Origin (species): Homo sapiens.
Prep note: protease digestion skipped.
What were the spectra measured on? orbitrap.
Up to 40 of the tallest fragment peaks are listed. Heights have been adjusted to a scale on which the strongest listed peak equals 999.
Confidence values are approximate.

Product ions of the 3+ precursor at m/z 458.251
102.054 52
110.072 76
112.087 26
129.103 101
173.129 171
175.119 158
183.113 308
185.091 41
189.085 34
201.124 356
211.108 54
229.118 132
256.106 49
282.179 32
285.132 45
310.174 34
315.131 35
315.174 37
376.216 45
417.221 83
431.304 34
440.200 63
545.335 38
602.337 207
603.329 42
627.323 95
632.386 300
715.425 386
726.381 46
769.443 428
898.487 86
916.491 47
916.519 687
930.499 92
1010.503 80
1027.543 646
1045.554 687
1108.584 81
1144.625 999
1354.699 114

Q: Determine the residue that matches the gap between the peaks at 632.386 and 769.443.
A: The step is 137.057; histidine (H) has residue mass 137.059 and matches it.

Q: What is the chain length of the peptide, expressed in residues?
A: Length: 11 residues.

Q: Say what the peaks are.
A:
m/z 1144.625: y9
m/z 916.519: y7
m/z 1045.554: y8
m/z 1027.543: y8-H2O
m/z 769.443: y6
m/z 201.124: a2
m/z 632.386: y5
m/z 175.119: y1
m/z 229.118: b2
m/z 110.072: imm. H
m/z 211.108: b2-H2O
m/z 102.054: a1
m/z 376.216: y6-H2O++
m/z 310.174: b3-H2O
m/z 112.087: imm. R-NH3

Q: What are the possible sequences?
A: EVVEFHSNKKR
Conf.: almost certain